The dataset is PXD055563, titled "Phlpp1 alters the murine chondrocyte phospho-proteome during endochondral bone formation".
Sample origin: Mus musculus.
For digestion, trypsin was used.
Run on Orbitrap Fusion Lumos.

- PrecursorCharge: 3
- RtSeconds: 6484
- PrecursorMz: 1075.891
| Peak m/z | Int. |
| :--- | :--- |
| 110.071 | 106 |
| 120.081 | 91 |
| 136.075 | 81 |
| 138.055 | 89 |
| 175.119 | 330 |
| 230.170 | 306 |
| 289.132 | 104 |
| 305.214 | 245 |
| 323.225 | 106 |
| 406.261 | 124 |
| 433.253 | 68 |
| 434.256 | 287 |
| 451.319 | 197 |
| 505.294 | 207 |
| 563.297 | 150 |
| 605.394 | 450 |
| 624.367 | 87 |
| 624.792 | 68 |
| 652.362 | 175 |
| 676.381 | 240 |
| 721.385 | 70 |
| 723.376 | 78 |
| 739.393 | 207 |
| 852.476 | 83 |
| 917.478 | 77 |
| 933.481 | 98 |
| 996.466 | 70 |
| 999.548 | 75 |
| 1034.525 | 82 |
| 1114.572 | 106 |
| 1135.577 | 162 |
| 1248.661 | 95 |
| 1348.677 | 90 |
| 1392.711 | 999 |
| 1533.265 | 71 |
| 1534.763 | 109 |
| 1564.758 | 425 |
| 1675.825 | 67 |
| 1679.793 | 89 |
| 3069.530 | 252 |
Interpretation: [TMTpro]-EAFSLFDK[TMTpro]DGDGSITTQELGTVMR
Estimated confidence: 99%
Alternative assignments: n/a
Modifications: a TMTpro tag on the N-terminus and a TMTpro tag on K8; Molecular formula: C128[13C]14H227N31[15N]4O47S; Cleavages seen: 17 of 23; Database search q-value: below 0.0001; Measured neutral mass: 3224.651 Da; Residues whose order the peaks leave open: G10-D11, G12-S13, Q17-E18, G20-M23
Labelled peaks: 120.081 [imm F]; 175.119 [y1]; 289.132 [y2-NH3]; 305.214 [cleaved tag]; 406.261 [a1]; 434.256 [b1]; 505.294 [b2]; 563.297 [y5]; 624.367 [a3]; 652.362 [b3]; 676.381 [y6]; 721.385 [b4-H2O]; 739.393 [b4]; 852.476 [b5]; 917.478 [b11^2+]; 933.481 [y8]; 999.548 [b6]; 1034.525 [y9]; 1114.572 [b7]; 1135.577 [y10]; 1248.661 [y11]; 1392.711 [y13]; 1564.758 [y15]; 1679.793 [y16]